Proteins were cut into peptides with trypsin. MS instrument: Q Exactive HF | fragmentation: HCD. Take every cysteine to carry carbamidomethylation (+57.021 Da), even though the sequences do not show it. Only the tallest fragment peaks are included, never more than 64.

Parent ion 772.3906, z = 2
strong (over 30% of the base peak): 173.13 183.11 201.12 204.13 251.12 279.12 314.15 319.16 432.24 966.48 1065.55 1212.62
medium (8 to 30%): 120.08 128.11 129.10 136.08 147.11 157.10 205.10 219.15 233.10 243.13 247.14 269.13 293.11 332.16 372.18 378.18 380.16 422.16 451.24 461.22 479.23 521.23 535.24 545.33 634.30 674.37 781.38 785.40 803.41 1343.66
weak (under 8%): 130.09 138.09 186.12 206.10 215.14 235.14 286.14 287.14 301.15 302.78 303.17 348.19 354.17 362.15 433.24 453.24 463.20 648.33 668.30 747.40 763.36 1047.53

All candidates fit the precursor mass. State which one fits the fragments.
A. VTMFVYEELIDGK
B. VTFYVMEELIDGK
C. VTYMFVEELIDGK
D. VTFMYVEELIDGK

The answer is A. Matched b and y ions by option: 14 for A, 10 for B, 9 for C and 12 for D.

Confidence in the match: 99%
Fragment annotation: y1 147.11; y2 204.13; y3 319.16; y4 432.24; y5 545.33; y6 674.37; y7 803.41; y8 966.48; y9 1065.55; y10 1212.62; y11 1343.66; b2 201.12; b3 332.16; b4 479.23; y1-H2O 129.10; y1-NH3 130.09; y2-H2O 186.12; y3-H2O 301.15; y7-H2O 785.40; y9-H2O 1047.53; b2-H2O 183.11; b3-H2O 314.15; b4-H2O 461.22; a2 173.13; a4 451.24; int TM-CO 205.10; int EL-CO 215.14; int FV-CO 219.15; int TM 233.10; int EL 243.13; int FV 247.14; int MF-CO 251.12; int MF 279.12; int YE 293.11; int EEL-H2O 354.17; int TMF-H2O 362.15; int EEL 372.18; int MFV 378.18; int TMF 380.16; int YEE 422.16; int VYEE 521.23; int YEEL 535.24; imm. F 120.08; imm. Y 136.08